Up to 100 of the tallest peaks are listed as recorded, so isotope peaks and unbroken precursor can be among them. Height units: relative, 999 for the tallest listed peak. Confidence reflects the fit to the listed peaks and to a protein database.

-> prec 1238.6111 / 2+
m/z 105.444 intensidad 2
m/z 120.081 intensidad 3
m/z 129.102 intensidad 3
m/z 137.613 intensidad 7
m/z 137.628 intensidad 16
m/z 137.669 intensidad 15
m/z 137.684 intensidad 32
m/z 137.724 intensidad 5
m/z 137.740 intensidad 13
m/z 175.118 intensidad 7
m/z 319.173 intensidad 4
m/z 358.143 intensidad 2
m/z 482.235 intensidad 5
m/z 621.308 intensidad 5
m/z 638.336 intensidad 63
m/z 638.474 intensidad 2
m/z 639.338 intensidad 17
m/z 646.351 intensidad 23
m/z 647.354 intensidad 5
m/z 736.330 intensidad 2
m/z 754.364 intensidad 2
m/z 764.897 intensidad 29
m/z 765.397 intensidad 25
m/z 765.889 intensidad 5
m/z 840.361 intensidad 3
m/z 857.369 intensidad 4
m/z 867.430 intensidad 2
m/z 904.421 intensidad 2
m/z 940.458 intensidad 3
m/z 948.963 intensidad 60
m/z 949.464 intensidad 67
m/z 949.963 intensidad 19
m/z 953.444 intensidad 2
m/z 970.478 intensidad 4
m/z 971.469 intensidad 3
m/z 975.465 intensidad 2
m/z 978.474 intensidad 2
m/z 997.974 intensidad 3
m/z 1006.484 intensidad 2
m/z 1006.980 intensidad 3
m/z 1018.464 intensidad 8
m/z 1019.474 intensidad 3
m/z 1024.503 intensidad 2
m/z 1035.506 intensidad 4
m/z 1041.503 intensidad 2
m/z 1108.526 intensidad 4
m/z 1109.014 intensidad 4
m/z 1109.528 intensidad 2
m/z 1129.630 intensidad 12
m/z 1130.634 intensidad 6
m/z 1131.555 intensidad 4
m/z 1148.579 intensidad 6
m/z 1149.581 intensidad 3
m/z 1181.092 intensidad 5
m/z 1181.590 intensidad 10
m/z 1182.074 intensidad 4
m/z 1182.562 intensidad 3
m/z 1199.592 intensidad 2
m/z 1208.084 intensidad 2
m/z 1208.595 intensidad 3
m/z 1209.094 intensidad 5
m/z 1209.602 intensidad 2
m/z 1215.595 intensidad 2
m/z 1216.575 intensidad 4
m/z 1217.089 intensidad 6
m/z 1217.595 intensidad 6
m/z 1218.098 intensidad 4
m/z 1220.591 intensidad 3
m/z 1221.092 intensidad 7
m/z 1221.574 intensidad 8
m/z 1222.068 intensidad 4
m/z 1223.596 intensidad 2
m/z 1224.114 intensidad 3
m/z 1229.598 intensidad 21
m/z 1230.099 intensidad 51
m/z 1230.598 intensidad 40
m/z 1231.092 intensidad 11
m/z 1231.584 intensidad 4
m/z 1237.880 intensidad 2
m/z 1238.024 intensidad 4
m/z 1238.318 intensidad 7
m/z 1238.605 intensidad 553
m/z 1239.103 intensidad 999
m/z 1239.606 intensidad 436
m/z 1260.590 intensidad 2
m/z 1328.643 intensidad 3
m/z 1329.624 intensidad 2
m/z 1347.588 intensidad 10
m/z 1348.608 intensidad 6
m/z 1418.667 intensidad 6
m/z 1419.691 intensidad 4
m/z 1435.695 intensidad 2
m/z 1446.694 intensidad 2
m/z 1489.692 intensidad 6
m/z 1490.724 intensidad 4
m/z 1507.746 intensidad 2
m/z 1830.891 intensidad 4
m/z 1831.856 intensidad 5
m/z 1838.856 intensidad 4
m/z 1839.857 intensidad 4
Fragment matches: 175.118 y1 +R, 319.173 y3 +GS, 638.336 y5 +YR, 978.474 y9, 1035.506 y10 +G, 1148.579 y11 +I, 1435.695 y14 +GTE, 867.430 y17^2 +NIA, 948.963 y18^2 +Y, 1006.484 y19^2 +D, 1108.526 y21^2 +GF, 1182.074 y22^2 +F, 857.369 b7, 970.478 b8 +I, 1041.503 b9 +A, 1199.592 b11 +GT, 1838.856 b18, 621.308 y5-17, 736.330 y6-17, 904.421 y8-17, 1018.464 y10-17, 1131.555 y11-17, 1260.590 y12-17, 1418.667 y14-17, 1489.692 y15-17, 940.458 y18-17^2, 997.974 y19-17^2, 840.361 b7-17, 953.444 b8-17, 1182.562 b11-17, 1229.598 p-18^2, 1230.099 p-17^2, 1238.605 p^2, 120.081 imm(F), 639.338 y5 iso1, 949.464 y18^2 iso1, 949.963 y18^2 iso2, 1006.980 y19^2 iso1, 1019.474 y10-17 iso1, 1149.581 y11 iso1, 1230.598 p-17^2 iso1, 1231.092 p-17^2 iso2, 1231.584 p-17^2 iso3, 1239.103 p^2 iso1, 1239.606 p^2 iso2, 1839.857 b18 iso1
Call: LFGFDYNIAGTEIGGPADYRGSR
Reliability: high
Other contenders: n/a
Molecular formula: C111H162N30O35
Mass error: +10.4 ppm
Matched intensity: 87%
Backbone bonds with an ion: 15 of 22
Taxon: Akkermansia muciniphila
Residues whose order the peaks leave open: G3-F4, G10-T11, G15-D18, Y19-R20, G21-S22

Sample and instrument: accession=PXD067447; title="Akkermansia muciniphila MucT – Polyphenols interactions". Species: Akkermansia muciniphila ATCC BAA-835. The sample: strain: MucT (ATCC BAA-835); material: cells; medium: basal medium; treatment: vehicle control; time: 21 h. The digestion used trypsin. Acquired on Orbitrap Exploris 480 with HCD.